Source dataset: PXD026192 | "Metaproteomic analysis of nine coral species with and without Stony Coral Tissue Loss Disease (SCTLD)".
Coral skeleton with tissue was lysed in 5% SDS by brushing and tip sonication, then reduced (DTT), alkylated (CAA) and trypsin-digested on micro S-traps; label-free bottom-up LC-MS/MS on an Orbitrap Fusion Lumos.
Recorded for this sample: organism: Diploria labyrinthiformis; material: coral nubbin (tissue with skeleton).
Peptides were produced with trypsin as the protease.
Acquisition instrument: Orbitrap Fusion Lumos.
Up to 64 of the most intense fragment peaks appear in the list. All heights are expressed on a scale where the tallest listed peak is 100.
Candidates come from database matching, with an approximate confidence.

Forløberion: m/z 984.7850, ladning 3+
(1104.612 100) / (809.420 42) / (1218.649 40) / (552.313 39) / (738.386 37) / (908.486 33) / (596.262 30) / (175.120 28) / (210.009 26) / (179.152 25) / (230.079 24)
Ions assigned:
| m/z | ion |
|---|---|
| 175.120 | y1 |
| 552.313 | y4 |
| 738.386 | y6 |
| 809.420 | y7 |
| 908.486 | y8 |
| 1104.612 | y10 |
| 1218.649 | y11 |
Call: MNC[+57.0215]SENADGTYQVTYNPVVAGEYTIR
Assignment confidence: high, 90%
Could also be: none found
PTMs: carbamidomethylation on C3
Chemical formula: C125H190N34O45S2
Precursor error: +9.0 ppm
Intensity explained: 75%
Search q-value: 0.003
Precursor neutral mass: 2951.333 Da
Residues the ladder does not order: M1-Y15, P17-V18, G21-E22, Y23-I25